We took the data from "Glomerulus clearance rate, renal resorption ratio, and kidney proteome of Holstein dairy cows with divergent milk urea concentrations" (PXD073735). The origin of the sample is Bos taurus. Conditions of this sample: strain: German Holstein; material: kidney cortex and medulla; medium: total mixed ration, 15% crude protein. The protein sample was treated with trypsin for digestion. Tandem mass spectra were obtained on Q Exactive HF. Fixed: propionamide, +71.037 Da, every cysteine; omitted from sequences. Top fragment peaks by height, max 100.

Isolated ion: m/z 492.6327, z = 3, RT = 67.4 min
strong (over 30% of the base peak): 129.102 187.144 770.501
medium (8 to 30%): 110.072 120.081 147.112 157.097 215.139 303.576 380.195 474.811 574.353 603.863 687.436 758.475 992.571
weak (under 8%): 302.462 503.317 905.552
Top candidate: GVLTLSFALADKIK - confident
Modified residues: none
Molecular formula: C69H118N16O19
Precursor error: +0.2 ppm
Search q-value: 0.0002
Protein: PGM2 protein (PGM2, A6QQ11)
Position in protein: 316-329
Precursor neutral mass: 1474.876 Da
Order not fixed by the main ion series: G1-V2, T4-L5, D11-I13
Matched peaks:
m/z 120.081: imm F
m/z 129.102: a2
m/z 147.112: y1
m/z 157.097: b2
m/z 187.144: int LT-28
m/z 215.139: int LT
m/z 503.317: y4
m/z 574.353: y5
m/z 603.863: y11^2
m/z 687.436: y6
m/z 758.475: y7
m/z 905.552: y8
m/z 992.571: y9